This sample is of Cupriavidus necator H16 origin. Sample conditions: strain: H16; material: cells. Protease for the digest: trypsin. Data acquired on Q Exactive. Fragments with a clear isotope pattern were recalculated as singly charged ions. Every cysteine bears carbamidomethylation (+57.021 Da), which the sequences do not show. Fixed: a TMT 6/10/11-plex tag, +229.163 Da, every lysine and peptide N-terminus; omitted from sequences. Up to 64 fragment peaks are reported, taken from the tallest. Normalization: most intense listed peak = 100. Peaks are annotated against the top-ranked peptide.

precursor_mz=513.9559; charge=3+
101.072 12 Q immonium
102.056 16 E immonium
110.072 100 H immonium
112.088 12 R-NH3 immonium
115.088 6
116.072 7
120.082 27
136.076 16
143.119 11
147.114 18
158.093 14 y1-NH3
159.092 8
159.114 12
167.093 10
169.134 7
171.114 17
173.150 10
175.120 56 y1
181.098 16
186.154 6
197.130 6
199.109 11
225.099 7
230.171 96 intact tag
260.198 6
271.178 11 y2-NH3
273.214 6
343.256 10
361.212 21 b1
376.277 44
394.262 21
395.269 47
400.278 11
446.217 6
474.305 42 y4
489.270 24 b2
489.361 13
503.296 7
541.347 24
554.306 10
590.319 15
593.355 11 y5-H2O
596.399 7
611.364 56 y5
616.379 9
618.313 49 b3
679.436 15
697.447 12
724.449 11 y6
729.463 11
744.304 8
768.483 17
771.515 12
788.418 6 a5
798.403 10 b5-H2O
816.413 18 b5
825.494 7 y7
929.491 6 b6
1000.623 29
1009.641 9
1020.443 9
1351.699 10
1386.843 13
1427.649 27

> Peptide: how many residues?
It contains 11 residues.

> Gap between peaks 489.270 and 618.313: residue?
Peak-to-peak difference 129.043; matches glutamate (E), residue mass 129.043.

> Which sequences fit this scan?
1) MQEPTLHSVIR (almost certain, 99%)

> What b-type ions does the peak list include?
b1, b2, b3, b5 and b6.

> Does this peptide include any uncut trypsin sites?
Zero missed sites.